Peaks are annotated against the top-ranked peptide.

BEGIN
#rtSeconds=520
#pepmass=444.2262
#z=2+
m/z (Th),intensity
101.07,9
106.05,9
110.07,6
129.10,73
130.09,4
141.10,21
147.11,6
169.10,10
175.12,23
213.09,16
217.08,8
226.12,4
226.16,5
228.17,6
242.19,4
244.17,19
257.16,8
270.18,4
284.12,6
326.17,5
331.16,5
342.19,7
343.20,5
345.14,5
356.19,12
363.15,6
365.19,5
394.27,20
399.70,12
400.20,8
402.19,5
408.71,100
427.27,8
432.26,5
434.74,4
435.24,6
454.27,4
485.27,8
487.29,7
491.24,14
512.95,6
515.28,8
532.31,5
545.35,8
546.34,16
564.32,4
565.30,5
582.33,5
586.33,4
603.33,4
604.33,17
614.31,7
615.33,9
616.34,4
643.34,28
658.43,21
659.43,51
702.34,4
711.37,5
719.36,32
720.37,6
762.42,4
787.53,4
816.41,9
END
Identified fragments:
- 106.05: y1 +S
- 363.15: y3 +QE
- 491.24: y4 +K
- 604.33: y5 +I
- 719.36: y6 +D
- 816.41: y7 +P
- 408.71: y7++
- 169.10: b2 +AP
- 284.12: b3 +D
- 217.08: y2-H2O
- 345.14: y3-H2O
- 399.70: y7-H2O++
- 400.20: y7-NH3++
- 141.10: a2
- 326.17: int PDI
- 454.27: int PDIK
- 485.27: int DIKQ
- 582.33: int PDIKQ
- 101.07: immonium Q
Sequence: APDIKQES
Confidence: 0.99
Not ruled out: none
Modifications: none | Monoisotopic mass: 886.4396 Da | Cleavages seen: 6 of 7 | Species: Akkermansia muciniphila

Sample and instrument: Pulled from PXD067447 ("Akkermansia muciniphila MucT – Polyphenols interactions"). Sample species: Akkermansia muciniphila ATCC BAA-835. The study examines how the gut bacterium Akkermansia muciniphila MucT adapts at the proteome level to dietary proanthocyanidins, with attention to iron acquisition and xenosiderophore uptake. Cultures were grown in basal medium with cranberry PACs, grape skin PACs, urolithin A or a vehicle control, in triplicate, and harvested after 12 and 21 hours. Sample details: strain: MucT (ATCC BAA-835); material: cells; medium: basal medium; treatment: vehicle control; time: 21 h. Digest: trypsin. Fragmentation: HCD; instrument: Orbitrap Exploris 480.